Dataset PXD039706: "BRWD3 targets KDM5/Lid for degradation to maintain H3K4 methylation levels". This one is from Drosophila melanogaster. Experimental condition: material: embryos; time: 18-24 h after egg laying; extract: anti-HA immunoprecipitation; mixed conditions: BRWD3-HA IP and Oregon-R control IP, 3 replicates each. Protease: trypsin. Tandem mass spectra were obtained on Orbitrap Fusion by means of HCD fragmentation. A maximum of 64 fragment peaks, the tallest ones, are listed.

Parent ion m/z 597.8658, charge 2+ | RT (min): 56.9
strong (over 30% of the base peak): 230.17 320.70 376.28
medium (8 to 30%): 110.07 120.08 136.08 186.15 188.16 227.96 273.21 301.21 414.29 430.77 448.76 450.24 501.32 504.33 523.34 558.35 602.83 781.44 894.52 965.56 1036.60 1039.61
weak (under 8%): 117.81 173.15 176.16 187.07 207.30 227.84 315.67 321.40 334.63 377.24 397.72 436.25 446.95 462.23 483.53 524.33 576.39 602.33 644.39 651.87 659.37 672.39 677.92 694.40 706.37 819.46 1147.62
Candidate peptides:
  (+229.16)-ALSGNFK(+229.16)	high, 99%
Mods: a TMT 6/10/11-plex tag on the N-terminus and a TMT 6/10/11-plex tag on K7; Chemical formula: C49[13C]8H93N11[15N]2O14; Precursor mass error: -0.3 ppm; Intensity explained: 45%; Bonds covered: 6 of 6
Peak assignments: 120.08 -> imm. F, 230.17 -> tag ion, 273.21 -> a1, 301.21 -> b1, 376.28 -> y1, 414.29 -> b2, 501.32 -> b3, 523.34 -> y2, 558.35 -> b4, 644.39 -> a5, 672.39 -> b5, 694.40 -> y4, 781.44 -> y5, 819.46 -> b6, 894.52 -> y6